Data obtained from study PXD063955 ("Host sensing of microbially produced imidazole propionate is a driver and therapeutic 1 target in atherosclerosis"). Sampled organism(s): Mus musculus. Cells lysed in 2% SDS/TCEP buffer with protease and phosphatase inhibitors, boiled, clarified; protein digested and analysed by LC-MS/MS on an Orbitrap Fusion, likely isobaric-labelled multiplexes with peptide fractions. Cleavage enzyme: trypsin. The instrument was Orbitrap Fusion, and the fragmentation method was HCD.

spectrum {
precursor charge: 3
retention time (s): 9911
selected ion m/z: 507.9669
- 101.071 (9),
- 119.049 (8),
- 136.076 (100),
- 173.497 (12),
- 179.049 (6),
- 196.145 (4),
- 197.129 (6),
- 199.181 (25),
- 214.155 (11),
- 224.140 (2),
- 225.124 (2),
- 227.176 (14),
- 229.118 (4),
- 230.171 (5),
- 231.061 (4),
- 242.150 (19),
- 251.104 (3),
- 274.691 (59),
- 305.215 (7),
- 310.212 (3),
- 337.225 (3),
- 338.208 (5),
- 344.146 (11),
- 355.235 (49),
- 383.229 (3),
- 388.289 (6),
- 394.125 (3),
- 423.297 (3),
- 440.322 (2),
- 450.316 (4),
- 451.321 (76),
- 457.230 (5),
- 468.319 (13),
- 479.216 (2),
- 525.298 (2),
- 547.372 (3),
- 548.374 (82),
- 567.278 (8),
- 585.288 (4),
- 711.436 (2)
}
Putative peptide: IIQLLDDYPK(tmtpro)
Match probability: 99%
PTMs: a TMTpro tag on K10
Molecular formula: C65[13C]7H117N13[15N]2O20
Error: +0.9 ppm
Share of listed intensity explained: 86%
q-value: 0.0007
Protein's organism: Mus musculus
Neutral mass: 1520.879 Da
Order not fixed by the main ion series: L5-D7
Interpreted peaks: 451.321 -> y1, 548.374 -> y2, 274.691 -> y2^2, 711.436 -> y3, 227.176 -> b2, 355.235 -> b3, 468.319 -> b4, 337.225 -> b3-18, 338.208 -> b3-17, 199.181 -> a2, 440.322 -> a4, 214.155 -> IQ-28 internal, 229.118 -> LD internal, 231.061 -> DD internal, 242.150 -> IQ internal, 344.146 -> LDD internal, 394.125 -> DDY internal, 457.230 -> LLDD internal, 101.071 -> Imm-Q, 136.076 -> Imm-Y, 305.215 -> intact tag